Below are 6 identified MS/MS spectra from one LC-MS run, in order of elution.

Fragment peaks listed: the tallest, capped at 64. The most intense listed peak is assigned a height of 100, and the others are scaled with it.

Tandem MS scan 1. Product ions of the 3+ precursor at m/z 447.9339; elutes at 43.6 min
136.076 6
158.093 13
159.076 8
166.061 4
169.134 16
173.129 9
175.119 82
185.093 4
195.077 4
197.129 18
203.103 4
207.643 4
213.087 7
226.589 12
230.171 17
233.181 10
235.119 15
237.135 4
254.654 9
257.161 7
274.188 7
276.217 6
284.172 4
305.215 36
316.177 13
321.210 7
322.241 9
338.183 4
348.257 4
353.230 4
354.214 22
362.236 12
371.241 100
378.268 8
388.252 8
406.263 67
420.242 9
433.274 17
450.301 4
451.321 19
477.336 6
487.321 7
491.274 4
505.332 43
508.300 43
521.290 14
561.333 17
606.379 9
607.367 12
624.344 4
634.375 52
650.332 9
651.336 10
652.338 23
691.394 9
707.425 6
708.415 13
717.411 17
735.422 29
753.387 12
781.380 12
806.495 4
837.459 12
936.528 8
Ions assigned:
y1-17: 158.093
internal-PV-28: 169.134
y1: 175.119
internal-PV: 197.129
internal-HP: 235.119
internal-VH: 237.135
y4^2: 254.654
y2-17: 257.161
y2: 274.188
cleaved tag: 305.215
internal-TVH: 338.183
y3-18: 353.230
y3-17: 354.214
y3: 371.241
a1: 378.268
b1: 406.263
a2: 477.336
b2-18: 487.321
y4-17: 491.274
b2: 505.332
y4: 508.300
a3: 606.379
y5: 607.367
b3: 634.375
y6-17: 691.394
a4: 707.425
y6: 708.415
b4-18: 717.411
b4: 735.422
y7: 837.459
y8: 936.528
Peptide call: [TMTpro]-TVETVHPVR
How sure: 99%
Monoisotopic mass: 1340.7737 Da; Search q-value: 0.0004; Order taken from the database: none

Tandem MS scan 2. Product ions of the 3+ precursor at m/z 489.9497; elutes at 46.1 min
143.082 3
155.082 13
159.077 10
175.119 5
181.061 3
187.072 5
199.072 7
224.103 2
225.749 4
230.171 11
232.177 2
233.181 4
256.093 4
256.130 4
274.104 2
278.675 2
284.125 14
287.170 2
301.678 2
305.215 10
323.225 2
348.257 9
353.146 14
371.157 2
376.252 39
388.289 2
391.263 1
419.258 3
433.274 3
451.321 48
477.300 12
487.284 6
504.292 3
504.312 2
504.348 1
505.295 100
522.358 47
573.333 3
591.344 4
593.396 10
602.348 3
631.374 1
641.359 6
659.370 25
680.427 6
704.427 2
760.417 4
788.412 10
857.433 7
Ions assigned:
internal-AA: 143.082
internal-PG: 155.082
internal-SA: 159.077
internal-GE: 187.072
internal-GES-18: 256.093
internal-GES: 274.104
internal-EPG: 284.125
cleaved tag: 305.215
a1: 348.257
internal-PGES: 371.157
b1: 376.252
y1: 451.321
a2: 477.300
b2-18: 487.284
y2-18: 504.348
b2: 505.295
y2: 522.358
y3: 593.396
b3: 602.348
a4: 631.374
b4-18: 641.359
b4: 659.370
y4: 680.427
a5: 760.417
b5: 788.412
b6-18: 857.433
Peptide call: [TMTpro]-AEPGESAAK[TMTpro]
How sure: 99%
Monoisotopic mass: 1466.8226 Da; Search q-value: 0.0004; Order taken from the database: none

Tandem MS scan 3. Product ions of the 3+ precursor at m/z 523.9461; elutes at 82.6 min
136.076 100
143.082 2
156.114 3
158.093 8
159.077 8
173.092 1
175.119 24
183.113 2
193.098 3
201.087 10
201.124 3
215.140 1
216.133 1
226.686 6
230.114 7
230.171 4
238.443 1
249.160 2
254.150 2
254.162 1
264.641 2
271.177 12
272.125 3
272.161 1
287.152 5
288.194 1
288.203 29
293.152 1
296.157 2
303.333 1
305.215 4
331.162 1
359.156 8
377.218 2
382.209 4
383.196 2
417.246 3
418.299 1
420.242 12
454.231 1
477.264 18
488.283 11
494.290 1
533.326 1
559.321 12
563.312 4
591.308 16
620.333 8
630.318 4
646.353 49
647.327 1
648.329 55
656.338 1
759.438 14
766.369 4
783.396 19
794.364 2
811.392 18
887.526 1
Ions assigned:
Imm-Y: 136.076
internal-AA: 143.082
y1-17: 158.093
internal-SA: 159.077
internal-AE-28: 173.092
y1: 175.119
internal-IS-18: 183.113
internal-AE: 201.087
internal-IS: 201.124
internal-SAA: 230.114
internal-ISA-18: 254.150
y2-17: 271.177
internal-AAE: 272.125
internal-ISA: 272.161
y2: 288.203
cleaved tag: 305.215
internal-SAAE: 359.156
y3: 417.246
b1: 420.242
b2: 477.264
y4: 488.283
y5: 559.321
a3: 563.312
b3: 591.308
a4: 620.333
b4-18: 630.318
y6: 646.353
b4: 648.329
y7: 759.438
a5: 783.396
b5-17: 794.364
b5: 811.392
Peptide call: [TMTpro]-DGNGYISAAELR
How sure: 99%
Monoisotopic mass: 1568.8119 Da; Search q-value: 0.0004; Order taken from the database: none

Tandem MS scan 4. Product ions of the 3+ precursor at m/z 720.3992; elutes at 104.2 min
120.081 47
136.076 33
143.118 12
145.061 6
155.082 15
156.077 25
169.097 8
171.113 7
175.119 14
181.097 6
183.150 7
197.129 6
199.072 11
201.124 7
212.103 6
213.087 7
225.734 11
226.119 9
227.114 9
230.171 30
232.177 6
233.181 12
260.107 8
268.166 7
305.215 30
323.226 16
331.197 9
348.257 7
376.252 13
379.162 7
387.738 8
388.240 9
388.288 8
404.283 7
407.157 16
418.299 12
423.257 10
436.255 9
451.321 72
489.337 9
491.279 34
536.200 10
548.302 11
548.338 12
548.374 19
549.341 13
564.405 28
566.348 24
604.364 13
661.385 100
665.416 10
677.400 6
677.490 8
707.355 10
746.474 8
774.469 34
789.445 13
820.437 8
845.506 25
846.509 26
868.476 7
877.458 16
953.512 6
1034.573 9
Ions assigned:
cleaved tag: 305.215
a1: 348.257
b1: 376.252
y1: 451.321
b2: 491.279
b3: 604.364
b4: 661.385
a5: 746.474
b5: 774.469
b6: 845.506
b6 13C: 846.509
Peptide call: [TMTpro]-ADIGIAM[Oxidation]GITGSDVSK[TMTpro]
How sure: 90%
Monoisotopic mass: 2158.1801 Da; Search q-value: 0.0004; Order taken from the database: M7-S15

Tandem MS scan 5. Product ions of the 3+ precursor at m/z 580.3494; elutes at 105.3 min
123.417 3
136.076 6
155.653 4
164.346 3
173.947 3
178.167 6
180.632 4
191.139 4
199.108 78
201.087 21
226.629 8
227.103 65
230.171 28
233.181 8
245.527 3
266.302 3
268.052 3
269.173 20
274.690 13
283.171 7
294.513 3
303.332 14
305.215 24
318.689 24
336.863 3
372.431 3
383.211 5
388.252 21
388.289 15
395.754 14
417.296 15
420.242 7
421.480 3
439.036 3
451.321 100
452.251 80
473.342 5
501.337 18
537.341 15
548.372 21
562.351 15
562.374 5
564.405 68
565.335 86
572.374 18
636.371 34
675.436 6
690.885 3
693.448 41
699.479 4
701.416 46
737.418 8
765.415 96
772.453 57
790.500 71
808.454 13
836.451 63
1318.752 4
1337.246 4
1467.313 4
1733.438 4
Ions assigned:
internal-PE-28: 199.108
internal-AE: 201.087
internal-PE: 227.103
cleaved tag: 305.215
y4^2: 395.754
y1: 451.321
b1: 452.251
b2-64: 501.337
a2: 537.341
y2: 564.405
b2: 565.335
b3-64: 572.374
b3: 636.371
y3-18: 675.436
y3: 693.448
b4-64: 701.416
a4: 737.418
b4: 765.415
b5-64: 772.453
y4: 790.500
a5: 808.454
b5: 836.451
Peptide call: [TMTpro]-M[Oxidation]IAEAIPELK[TMTpro]
How sure: 99%
Monoisotopic mass: 1738.0196 Da; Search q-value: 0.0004; Order taken from the database: none

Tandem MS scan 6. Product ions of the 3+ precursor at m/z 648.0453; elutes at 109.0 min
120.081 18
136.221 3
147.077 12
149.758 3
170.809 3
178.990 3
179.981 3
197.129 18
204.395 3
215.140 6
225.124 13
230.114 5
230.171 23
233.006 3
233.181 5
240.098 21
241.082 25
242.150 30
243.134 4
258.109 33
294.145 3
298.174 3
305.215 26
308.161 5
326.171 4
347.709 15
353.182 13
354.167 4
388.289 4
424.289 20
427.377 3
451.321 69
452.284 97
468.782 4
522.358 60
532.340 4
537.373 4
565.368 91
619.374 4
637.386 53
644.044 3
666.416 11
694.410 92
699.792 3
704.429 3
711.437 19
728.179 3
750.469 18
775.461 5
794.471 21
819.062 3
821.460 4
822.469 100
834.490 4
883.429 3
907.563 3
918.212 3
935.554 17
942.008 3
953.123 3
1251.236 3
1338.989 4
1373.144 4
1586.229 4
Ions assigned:
Imm-F: 120.081
internal-LE-28: 215.140
internal-LE-18: 225.124
internal-EQ-28: 230.114
internal-EQ-18: 240.098
internal-QL: 242.150
internal-LE: 243.134
internal-EQ: 258.109
cleaved tag: 305.215
a1: 424.289
y1: 451.321
b1: 452.284
y2: 522.358
a2: 537.373
b2: 565.368
y3-18: 619.374
y3: 637.386
a3: 666.416
b3: 694.410
y4: 750.469
a4: 794.471
b4: 822.469
a5: 907.563
b5: 935.554
Peptide call: [TMTpro]-FLEQLQELDAK[TMTpro]
How sure: 99%
Monoisotopic mass: 1941.1068 Da; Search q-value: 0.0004; Order taken from the database: Q6-E7

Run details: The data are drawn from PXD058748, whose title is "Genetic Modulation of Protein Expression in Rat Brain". The sample is from Rattus norvegicus. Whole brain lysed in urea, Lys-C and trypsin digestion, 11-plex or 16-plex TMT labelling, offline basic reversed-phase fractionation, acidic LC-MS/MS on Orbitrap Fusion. Sample details: material: whole brain. The digest was prepared with trypsin. Tandem mass spectra were obtained on Orbitrap Fusion by means of HCD fragmentation.